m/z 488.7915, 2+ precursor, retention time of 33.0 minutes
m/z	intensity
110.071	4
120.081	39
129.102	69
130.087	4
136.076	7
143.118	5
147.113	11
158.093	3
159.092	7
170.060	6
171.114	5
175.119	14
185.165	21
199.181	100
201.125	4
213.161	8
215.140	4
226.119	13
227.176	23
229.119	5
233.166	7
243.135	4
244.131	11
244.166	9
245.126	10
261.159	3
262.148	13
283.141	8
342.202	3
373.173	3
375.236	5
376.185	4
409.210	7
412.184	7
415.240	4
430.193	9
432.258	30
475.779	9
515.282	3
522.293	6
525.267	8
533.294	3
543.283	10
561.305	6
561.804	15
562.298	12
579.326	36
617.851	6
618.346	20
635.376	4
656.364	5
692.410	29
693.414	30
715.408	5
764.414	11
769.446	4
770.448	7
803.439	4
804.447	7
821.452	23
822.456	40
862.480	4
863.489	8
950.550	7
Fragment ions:
147.113,y1 +K
409.210,y3 +FD
522.293,y4 +L
635.376,y5 +I
764.414,y6 +E
863.489,y7 +V
213.161,b2 +IV
342.202,b3 +E
129.102,y1-H2O
130.087,y1-NH3
244.131,y2-H2O
618.346,y5-NH3
185.165,a2
120.081,imm(F)
Rank 1: IVEILFDK
Confidence: almost certain
Mods: none
Chemical formula: C47H77N9O13
Mass error: +4.5 ppm
Precursor neutral mass: 975.568 Da
Residues whose order the peaks leave open: F6-D7
Probable second peptide in the scan: LIIGDKEIFGISR, 3+, precursor 487.62. Ions: y1 175.119, b2 227.176, y3 375.236, y4 432.258, y5 579.326, y6 692.410, b7 769.446, y7 821.452

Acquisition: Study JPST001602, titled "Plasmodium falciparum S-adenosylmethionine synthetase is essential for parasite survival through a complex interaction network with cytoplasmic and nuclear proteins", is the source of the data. Sample details: organism: Plasmodium falciparum; strain: NF54; extract: streptavidin pull-down of biotinylated proteins; method: nanoLC-MS/MS Orbitrap Exploris 480 DDA positive mode. The peptides come from proteins digested with trypsin. Spectra were acquired by HCD fragmentation.